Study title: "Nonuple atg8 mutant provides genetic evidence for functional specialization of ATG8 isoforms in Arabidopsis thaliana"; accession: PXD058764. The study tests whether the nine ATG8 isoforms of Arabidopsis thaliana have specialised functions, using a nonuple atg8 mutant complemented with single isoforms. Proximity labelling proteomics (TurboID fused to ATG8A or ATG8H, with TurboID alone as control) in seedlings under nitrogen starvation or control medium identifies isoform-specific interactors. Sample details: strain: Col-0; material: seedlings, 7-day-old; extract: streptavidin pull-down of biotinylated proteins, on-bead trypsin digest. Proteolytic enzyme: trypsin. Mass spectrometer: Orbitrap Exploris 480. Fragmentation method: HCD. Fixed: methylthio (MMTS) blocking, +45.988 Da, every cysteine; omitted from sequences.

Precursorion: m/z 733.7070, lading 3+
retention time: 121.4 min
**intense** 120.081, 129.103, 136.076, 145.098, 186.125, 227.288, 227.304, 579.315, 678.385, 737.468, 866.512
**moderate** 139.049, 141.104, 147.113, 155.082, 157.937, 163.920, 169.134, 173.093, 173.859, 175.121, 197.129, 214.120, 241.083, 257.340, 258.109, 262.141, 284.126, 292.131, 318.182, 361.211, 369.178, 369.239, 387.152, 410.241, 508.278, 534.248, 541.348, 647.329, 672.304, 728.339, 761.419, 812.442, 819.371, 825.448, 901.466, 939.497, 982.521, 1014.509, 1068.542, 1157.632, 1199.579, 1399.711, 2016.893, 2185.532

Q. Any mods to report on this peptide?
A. None to report.

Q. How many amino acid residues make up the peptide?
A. 19 residues.

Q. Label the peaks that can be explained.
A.
| m/z | ion |
|---|---|
| 147.113 | y1+ |
| 262.141 | y2+ |
| 361.211 | y3+ |
| 508.278 | y4+ |
| 579.315 | y5+ |
| 678.385 | y6+ |
| 825.448 | y7+ |
| 939.497 | y8+ |
| 1068.542 | y9+ |
| 1199.579 | y10+ |
| 1399.711 | y12+ |
| 173.093 | b2+ |
| 901.466 | b8+ |
| 129.103 | y1-H2O+ |
| 155.082 | b2-H2O+ |
| 284.126 | b3-H2O+ |
| 982.521 | b9-H2O+ |
| 145.098 | a2+ |
| 318.182 | internal FVA |
| 387.152 | internal EEQ |
| 120.081 | Imm-F |

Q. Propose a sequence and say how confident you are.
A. ATEEQLKTVMENFVAFVDK
Reliability: very strong, 99%
Competing matches: none

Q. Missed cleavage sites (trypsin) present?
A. Yes; the enzyme missed 1, after K7.

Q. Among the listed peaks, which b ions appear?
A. b2 and b8.